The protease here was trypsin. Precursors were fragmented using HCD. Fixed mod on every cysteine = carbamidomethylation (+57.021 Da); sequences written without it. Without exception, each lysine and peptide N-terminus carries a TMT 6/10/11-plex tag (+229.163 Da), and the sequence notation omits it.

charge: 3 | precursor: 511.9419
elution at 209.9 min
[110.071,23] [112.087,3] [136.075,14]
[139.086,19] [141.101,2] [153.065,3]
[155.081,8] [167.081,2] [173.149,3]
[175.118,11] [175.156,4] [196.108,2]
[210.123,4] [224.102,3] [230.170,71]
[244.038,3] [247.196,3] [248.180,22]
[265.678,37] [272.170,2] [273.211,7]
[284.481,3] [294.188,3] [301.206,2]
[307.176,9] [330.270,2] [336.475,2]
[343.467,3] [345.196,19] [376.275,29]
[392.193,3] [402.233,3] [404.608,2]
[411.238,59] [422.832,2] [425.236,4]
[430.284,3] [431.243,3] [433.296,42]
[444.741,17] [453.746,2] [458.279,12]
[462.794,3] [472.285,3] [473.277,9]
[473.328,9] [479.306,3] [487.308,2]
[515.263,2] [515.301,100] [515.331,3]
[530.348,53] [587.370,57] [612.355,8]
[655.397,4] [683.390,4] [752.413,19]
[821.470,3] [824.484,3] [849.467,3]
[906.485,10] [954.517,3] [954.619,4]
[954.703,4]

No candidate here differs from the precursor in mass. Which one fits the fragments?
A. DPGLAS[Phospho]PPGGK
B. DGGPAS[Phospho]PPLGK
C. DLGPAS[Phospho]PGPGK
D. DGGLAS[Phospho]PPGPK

Option C. b and y ions with a match: 7 for A, 3 for B, 11 for C and 5 for D.

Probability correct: 99%
Annotation:
515.301	b(3)
230.170	whole tag
587.370	y(4)
530.348	y(3)
433.296	y(2)
265.678	y(3) 2+
376.275	y(1)
752.413	b(6)-H3PO4
345.196	b(1)
458.279	b(2)
906.485	b(8)-H3PO4
612.355	b(4)
155.081	int(GP)
655.397	a(5)
683.390	b(5)
849.467	b(7)-H3PO4
824.484	y(7)-H3PO4
294.188	y(4) 2+
430.284	a(2)
487.308	a(3)